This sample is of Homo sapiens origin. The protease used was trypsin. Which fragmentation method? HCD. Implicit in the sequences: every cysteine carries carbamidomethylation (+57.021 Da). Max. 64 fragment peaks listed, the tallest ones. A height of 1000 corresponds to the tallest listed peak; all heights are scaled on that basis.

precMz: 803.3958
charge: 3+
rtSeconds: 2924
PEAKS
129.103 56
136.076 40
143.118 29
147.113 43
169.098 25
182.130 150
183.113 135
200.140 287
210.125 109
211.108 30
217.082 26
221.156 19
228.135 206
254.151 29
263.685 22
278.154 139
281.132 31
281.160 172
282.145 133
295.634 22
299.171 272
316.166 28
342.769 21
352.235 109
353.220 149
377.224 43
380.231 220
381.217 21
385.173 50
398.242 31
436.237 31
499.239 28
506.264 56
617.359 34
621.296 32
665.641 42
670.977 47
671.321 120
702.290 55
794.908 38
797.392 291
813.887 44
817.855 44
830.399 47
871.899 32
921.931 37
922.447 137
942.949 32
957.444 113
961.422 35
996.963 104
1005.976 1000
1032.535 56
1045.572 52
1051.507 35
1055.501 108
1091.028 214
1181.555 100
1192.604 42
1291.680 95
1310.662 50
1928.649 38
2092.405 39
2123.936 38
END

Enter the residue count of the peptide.
22 amino acid residues.

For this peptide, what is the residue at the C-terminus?
Lysine, i.e. K.

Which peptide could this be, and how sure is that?
* QVAVPATDTTDKMQTSLDEVMK	very high

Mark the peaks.
129.103 is y1-H2O+ | 147.113 is y1+ | 169.098 is internal PA | 200.140 is a2+ | 210.125 is b2-H2O+ | 211.108 is b2-NH3+ | 217.082 is internal TD | 228.135 is b2+ | 278.154 is y2+ | 281.160 is b3-H2O+ | 282.145 is b3-NH3+ | 299.171 is b3+ | 377.224 is y3+ | 380.231 is b4-H2O+ | 381.217 is b4-NH3+ | 385.173 is internal PATD | 398.242 is b4+ | 506.264 is y4+ | 621.296 is y5+ | 671.321 is b13-NH3++ | 797.392 is precursor-H2O+++ | 813.887 is y14++ | 921.931 is y16++ | 922.447 is y8+ | 942.949 is b18-H2O++ | 957.444 is y17++ | 996.963 is y18-H2O++ | 1005.976 is y18++ | 1055.501 is y19++ | 1091.028 is y20++ | 1181.555 is y10+

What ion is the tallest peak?
m/z 1005.976 is labelled y18++, which refers to the last 18 residues (PATDTTDKMQTSLDEVMK), charge 2+.

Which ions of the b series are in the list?
b2, b3 and b4.

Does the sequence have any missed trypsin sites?
The sequence shows 1: after K12.

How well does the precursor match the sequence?
The calculated value is m/z 803.3943, and the resulting error is +1.9 ppm.